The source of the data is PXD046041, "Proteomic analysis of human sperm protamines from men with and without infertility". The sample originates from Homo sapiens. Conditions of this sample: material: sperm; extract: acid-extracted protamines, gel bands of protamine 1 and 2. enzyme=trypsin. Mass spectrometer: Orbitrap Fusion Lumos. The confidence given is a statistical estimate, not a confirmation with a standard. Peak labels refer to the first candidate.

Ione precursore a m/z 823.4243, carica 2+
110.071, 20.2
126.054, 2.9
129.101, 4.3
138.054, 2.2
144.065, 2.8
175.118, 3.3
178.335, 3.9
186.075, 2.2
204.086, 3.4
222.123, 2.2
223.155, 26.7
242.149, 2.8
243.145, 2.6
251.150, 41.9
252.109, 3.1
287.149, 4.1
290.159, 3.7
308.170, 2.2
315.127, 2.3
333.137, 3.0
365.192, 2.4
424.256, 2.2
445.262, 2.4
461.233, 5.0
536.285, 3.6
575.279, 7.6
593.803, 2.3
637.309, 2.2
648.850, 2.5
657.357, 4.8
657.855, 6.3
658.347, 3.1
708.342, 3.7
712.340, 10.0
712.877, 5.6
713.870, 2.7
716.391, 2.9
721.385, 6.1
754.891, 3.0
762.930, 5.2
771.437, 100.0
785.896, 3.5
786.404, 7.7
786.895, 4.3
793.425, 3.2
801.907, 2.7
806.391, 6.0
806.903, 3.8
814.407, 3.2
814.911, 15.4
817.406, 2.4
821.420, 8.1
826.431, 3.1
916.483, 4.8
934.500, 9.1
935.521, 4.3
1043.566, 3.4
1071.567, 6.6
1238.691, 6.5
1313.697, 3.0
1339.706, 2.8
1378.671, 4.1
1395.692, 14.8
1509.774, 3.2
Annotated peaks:
333.14: y3 +QEG
461.23: y4 +K
575.28: y5 +N
712.34: y6 +H
1395.69: y13
754.89: y14^2+ +L
251.15: b2 +HL
308.17: b3 +G
365.19: b4 +G
708.34: b7 +SQQ
821.42: b8 +L
934.50: b9 +L
1071.57: b10 +H
536.29: b10^2+
1313.70: b12 +NK
657.36: b12^2+
721.39: b13^2+ +Q
785.90: b14^2+ +E
315.13: y3-18
1378.67: y13-17
290.16: b3-18
916.48: b9-18
648.85: b12-17^2+
712.88: b13-17^2+
223.16: a2
793.43: a8
1043.57: a10
814.41: prec-18^2+
814.91: prec-17^2+
242.15: internal QL
243.15: internal NK
252.11: internal HN
110.07: immonium H
657.86: b12^2+ iso1
Potential peptides:
1) HLGGSQQLLHNKQEG	99%
Calculated mass: 1644.8332 Da; Cleavages seen: 12 of 14; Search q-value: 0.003; Species: Homo sapiens; Observed mass: 1644.834 Da; Cleavage: one end was not made by the enzyme